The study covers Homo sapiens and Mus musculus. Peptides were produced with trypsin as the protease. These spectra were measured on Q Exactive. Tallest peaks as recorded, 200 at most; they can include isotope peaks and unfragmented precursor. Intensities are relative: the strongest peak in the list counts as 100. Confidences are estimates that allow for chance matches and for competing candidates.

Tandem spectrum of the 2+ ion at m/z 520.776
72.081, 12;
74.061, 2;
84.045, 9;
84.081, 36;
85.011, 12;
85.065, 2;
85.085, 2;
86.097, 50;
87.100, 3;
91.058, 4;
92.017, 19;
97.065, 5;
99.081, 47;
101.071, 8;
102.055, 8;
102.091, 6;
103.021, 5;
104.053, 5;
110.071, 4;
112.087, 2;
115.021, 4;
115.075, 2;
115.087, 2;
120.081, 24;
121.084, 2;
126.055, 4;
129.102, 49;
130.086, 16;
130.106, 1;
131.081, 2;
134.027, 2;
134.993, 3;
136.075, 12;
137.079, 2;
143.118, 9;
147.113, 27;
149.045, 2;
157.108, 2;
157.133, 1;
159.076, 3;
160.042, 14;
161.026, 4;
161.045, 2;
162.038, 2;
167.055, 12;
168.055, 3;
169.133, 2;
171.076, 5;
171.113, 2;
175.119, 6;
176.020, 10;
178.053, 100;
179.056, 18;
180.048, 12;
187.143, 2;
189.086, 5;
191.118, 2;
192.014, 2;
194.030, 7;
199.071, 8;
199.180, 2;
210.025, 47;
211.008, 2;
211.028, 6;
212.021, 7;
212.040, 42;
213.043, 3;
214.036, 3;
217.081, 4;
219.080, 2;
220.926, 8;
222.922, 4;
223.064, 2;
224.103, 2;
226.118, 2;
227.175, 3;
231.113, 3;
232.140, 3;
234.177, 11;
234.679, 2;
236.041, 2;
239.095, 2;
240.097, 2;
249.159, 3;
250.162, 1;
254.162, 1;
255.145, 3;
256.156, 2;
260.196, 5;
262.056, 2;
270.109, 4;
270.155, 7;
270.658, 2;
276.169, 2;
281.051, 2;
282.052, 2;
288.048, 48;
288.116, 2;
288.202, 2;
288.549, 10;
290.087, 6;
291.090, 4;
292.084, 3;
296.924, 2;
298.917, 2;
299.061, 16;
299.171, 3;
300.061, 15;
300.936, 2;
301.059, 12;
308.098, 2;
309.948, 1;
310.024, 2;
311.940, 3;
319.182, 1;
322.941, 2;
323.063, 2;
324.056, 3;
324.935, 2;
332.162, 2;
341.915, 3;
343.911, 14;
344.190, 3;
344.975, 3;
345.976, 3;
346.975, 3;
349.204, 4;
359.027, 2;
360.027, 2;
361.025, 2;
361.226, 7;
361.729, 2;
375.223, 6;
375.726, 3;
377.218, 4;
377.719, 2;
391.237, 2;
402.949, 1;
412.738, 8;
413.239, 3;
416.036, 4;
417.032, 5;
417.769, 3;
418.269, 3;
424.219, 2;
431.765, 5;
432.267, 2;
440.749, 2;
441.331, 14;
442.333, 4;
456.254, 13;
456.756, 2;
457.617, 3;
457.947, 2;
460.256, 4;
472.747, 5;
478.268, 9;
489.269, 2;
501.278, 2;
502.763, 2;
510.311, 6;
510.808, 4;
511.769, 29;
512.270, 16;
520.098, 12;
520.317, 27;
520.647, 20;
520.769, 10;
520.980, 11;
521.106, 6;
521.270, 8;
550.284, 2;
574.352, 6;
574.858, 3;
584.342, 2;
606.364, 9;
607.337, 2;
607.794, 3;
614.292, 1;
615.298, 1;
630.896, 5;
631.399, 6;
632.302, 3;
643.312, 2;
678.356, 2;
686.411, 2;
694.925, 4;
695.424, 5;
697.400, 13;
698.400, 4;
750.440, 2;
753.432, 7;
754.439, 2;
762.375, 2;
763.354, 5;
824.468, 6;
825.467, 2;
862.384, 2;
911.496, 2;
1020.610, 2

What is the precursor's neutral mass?
Take the m/z, subtract 1.00728, multiply what remains by 2, and you get 1039.537 Da.

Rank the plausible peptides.
ESAFKSMLK - confident, 99%

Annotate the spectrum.
m/z 86.097: Imm-L/I
m/z 129.102: y1-H2O
m/z 84.081: Imm-K-NH3
m/z 511.769: precursor-H2O++
m/z 147.113: y1
m/z 120.081: Imm-F
m/z 130.086: y1-NH3
m/z 512.270: precursor-H2O++ 13C
m/z 456.254: y8++
m/z 606.364: y5
m/z 478.268: y4
m/z 84.045: Imm-E-H2O
m/z 199.071: b2-H2O
m/z 102.055: a1
m/z 412.738: y7++
m/z 753.432: y6
m/z 824.468: y7
m/z 189.086: a2
m/z 260.196: y2
m/z 104.053: Imm-M
m/z 270.109: b3-H2O
m/z 460.256: y4-H2O
m/z 377.218: y6++
m/z 217.081: b2
m/z 632.302: b6-H2O
m/z 87.100: Imm-L/I 13C
m/z 413.239: y7++ 13C
m/z 911.496: y8
m/z 754.439: y6 13C
m/z 121.084: Imm-F 13C
m/z 377.719: y6++ 13C
m/z 391.237: y3
m/z 456.756: y8++ 13C
m/z 85.085: Imm-K-NH3 13C
m/z 288.116: b3
m/z 332.162: internal SML
m/z 825.467: y7 13C
m/z 130.106: y1-H2O 13C

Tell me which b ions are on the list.
b2 and b3.